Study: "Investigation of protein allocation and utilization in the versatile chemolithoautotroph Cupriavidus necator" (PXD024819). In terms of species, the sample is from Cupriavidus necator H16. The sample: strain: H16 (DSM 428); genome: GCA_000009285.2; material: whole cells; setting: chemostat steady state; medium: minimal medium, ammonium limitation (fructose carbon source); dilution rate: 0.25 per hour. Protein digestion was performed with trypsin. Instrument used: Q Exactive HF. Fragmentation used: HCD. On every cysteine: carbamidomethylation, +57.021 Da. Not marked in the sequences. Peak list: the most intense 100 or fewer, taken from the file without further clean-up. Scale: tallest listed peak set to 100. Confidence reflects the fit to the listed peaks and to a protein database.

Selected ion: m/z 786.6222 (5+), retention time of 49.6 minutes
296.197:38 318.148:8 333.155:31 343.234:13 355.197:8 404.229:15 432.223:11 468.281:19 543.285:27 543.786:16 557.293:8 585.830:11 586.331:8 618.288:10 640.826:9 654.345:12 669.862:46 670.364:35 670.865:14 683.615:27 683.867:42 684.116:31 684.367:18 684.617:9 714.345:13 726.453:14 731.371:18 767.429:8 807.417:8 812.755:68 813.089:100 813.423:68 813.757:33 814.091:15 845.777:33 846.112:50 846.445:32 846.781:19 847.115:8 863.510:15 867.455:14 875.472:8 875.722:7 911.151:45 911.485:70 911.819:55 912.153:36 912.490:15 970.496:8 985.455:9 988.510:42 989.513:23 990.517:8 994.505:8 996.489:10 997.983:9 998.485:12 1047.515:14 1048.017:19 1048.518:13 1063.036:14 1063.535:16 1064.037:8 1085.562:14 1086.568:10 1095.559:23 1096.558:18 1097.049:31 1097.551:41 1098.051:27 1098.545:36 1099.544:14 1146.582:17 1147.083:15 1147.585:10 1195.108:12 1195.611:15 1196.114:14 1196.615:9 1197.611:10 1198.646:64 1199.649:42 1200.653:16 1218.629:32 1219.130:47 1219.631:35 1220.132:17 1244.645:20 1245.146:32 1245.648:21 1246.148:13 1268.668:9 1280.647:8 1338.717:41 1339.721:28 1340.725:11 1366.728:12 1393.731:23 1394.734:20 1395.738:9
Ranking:
#1 FANVDAIKEPIPVVPTIHYQMGGIPTNYHGQVVVPK, secure, 99%
Precursor mass error: +0.9 ppm
Share of listed intensity explained: 64%
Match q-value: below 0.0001
Protein: Succinate dehydrogenase flavoprotein subunit (sdhA, Q0K8F9)
Protein's organism: Cupriavidus necator
Peak labels: 813.089 -> y22^3+i; 911.485 -> y25^3+i; 813.423 -> y22^3+2i; 812.755 -> y22^3; 1198.646 -> b11; 911.819 -> y25^3+2i; 846.112 -> y23^3+i; 1219.130 -> y22^2+i; 669.862 -> y12^2; 911.151 -> y25^3; 988.510 -> b9; 1199.649 -> b11+i; 1338.717 -> y12; 296.197 -> PVV internal; 912.153 -> y25^3+3i; 670.364 -> y12^2+i; 1219.631 -> y22^2+2i; 813.757 -> y22^3+3i; 845.777 -> y23^3; 846.445 -> y23^3+2i; 1218.629 -> y22^2; 333.155 -> b3; 1339.721 -> y12+i; 543.285 -> b10^2; 989.513 -> b9+i; 468.281 -> IKEP internal; 846.781 -> y23^3+3i; 731.371 -> b7; 1220.132 -> y22^2+3i; 1063.535 -> y19^2+i; 543.786 -> b10^2+i; 1200.653 -> b11+2i; 404.229 -> a4; 863.510 -> y8; 1085.562 -> b10; 670.865 -> y12^2+2i; 726.453 -> y7; 1063.036 -> y19^2; 714.345 -> b7-NH3; 343.234 -> y3; 1340.725 -> y12+2i; 432.223 -> b4; 618.288 -> b6; 1086.568 -> b10+i; 994.505 -> y18^2; 990.517 -> b9+2i; 1064.037 -> y19^2+2i; 355.197 -> KEP internal; 970.496 -> b9-H2O